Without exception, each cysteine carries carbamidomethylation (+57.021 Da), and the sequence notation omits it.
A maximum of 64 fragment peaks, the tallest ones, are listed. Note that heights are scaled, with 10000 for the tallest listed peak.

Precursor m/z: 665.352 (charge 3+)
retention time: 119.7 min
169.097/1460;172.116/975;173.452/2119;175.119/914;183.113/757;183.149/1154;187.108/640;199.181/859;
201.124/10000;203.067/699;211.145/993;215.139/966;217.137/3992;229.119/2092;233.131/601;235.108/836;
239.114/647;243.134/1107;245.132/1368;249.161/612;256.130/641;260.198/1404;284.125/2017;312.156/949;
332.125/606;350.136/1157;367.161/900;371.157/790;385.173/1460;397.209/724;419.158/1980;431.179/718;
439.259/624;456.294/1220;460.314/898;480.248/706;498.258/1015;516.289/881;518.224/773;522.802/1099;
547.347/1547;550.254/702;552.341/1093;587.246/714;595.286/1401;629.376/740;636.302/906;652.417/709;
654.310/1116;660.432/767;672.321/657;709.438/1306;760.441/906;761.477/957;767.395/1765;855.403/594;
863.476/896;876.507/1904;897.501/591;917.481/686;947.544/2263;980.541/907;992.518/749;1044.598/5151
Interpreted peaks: 260.198 [y(2) +IK], 460.314 [y(4) +SI], 547.347 [y(5) +S], 660.432 [y(6) +I], 761.477 [y(7) +T], 876.507 [y(8) +D], 947.544 [y(9) +A], 1044.598 [y(10) +P], 522.802 [y(10) 2+], 229.119 [b(2) +DI], 431.179 [b(4) +SD], 201.124 [a(2)], 284.125 [internal-PAD], 332.125 [internal-SDF-H2O], 350.136 [internal-SDF], 385.173 [internal-PADT], 498.258 [internal-PADTI]
Proposed peptide: DISDFSVSVPADTISSIIK
Posterior probability: 0.99
Chemical formula: C88H144N20O32
Share of listed intensity explained: 43%
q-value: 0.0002
Source protein: DNA polymerase III, beta subunit (dnaN, D5RFT5)
Position in protein: 190-208
Taxon: Fusobacterium nucleatum
Order not fixed by the main ion series: D1-I2, S3-D4, F5-V9, S16-I17, I18-K19
Further peaks fit a co-eluting peptide: THNLEPYFESFINNLR, 3+, precursor 665.33. Ions: 175.119 [y(1)], 239.114 [b(2)], 516.289 [y(4)], 595.286 [b(5)], 629.376 [y(5)], 855.403 [b(7)], 863.476 [y(7)], 992.518 [y(8)]

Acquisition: The specimen is from Fusobacterium nucleatum subsp. nucleatum ATCC 23726. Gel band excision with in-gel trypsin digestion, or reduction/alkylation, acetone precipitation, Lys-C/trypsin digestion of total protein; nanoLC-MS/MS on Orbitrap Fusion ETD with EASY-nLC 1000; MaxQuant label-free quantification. Digestion of the proteins employed trypsin. Recorded with HCD fragmentation (instrument: Orbitrap Fusion).